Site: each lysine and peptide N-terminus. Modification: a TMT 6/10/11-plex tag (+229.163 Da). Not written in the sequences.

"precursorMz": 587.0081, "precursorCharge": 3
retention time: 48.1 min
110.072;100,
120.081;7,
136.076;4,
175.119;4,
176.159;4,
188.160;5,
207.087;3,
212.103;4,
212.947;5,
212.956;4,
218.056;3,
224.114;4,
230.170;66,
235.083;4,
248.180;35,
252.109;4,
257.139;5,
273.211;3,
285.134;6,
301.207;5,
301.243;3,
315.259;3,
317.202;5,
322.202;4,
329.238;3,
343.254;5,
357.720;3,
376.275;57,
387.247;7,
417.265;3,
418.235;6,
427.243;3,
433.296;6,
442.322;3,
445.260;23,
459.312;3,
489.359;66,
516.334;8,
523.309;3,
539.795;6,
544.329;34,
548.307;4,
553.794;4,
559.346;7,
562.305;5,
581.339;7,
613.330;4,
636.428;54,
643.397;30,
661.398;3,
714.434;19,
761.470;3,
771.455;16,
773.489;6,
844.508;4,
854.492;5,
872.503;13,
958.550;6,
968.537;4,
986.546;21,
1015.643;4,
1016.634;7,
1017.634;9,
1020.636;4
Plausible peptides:
1) SQVVAGTNHFIK (99%)
Calculated monoisotopic mass: 1758.0194 Da
Precursor mass error: -9.6 ppm
Share of listed intensity explained: 77%
Bonds covered: 11 of 11
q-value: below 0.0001
Order taken from the database: none
Explained peaks:
376.28  y1
489.36  y2
636.43  y3
773.49  y4
387.25  y4²⁺
317.20  b1
445.26  b2
544.33  b3
643.40  b4
714.43  b5
771.46  b6
872.50  b7
986.55  b8
562.31  b9²⁺
854.49  b7-H2O
968.54  b8-H2O
553.79  b9-NH3²⁺
417.27  a2
516.33  a3
844.51  a7
958.55  a8
581.34  precursor-NH3³⁺
224.11  internal NH-CO
252.11  internal NH
257.14  internal HF-CO
285.13  internal HF
110.07  imm H
120.08  imm F
230.17  tag ion

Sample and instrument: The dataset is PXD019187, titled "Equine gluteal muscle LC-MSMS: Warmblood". In terms of species, the sample is from Equus caballus. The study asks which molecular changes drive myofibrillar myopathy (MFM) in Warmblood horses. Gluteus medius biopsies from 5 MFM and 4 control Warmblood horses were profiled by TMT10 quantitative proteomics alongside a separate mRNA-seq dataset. Recorded for this sample: strain: Warmblood; material: gluteus medius muscle; mixed groups: myofibrillar myopathy and control horses in one TMT10 set; extract: RIPA buffer protein extract, tryptic peptides. Peptides were produced with trypsin as the protease. Spectrometer: Q Exactive HF.